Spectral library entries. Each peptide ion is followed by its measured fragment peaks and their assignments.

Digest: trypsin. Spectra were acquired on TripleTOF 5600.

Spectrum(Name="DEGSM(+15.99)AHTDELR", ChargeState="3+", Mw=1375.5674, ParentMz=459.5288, peakList=[
    (102.055, 16, "imm. E"),
    (110.071, 24, "imm. H"),
    (129.099, 11),
    (130.087, 9),
    (154.069, 7),
    (157.061, 8),
    (158.094, 9, "y1-NH3"),
    (159.089, 10),
    (171.081, 8),
    (175.117, 17, "y1"),
    (181.063, 28),
    (188.103, 12),
    (198.086, 8),
    (199.072, 15),
    (200.056, 7),
    (209.108, 11),
    (210.086, 12),
    (216.104, 9),
    (217.082, 56, "a2"),
    (241.135, 7),
    (245.076, 36, "b2"),
    (266.080, 8),
    (271.179, 16, "y2-NH3"),
    (281.057, 8),
    (288.201, 42, "y2"),
    (318.174, 16),
    (346.122, 11, "int(TDE)"),
    (369.147, 9),
    (412.208, 8, "y7-H2O^2"),
    (417.234, 9),
    (417.254, 23),
    (421.204, 7, "y7^2"),
    (428.213, 12),
    (429.201, 8),
    (446.235, 15),
    (450.725, 12),
    (515.244, 8, "y4-NH3"),
    (532.271, 18, "y4"),
    (532.291, 9),
    (557.754, 14, "y10-H2O^2"),
    (616.313, 9),
    (632.309, 16),
    (632.341, 9),
    (633.295, 9),
    (633.321, 42, "y5"),
    (633.346, 15),
    (643.321, 7),
    (686.320, 8),
    (690.326, 8),
    (690.354, 9),
    (703.328, 9),
    (703.352, 11),
    (703.369, 25),
    (752.361, 20),
    (752.375, 7, "y6-H2O"),
    (770.369, 15, "y6"),
    (770.399, 26),
    (841.414, 27, "y7"),
    (988.448, 11, "y8"),
    (1050.498, 14),
    (1068.504, 27, "y10-CH4SO"),
    (1075.473, 13, "y9"),
    (1132.506, 100, "y10"),
    (1340.551, 13)
])
ID confidence: 0.99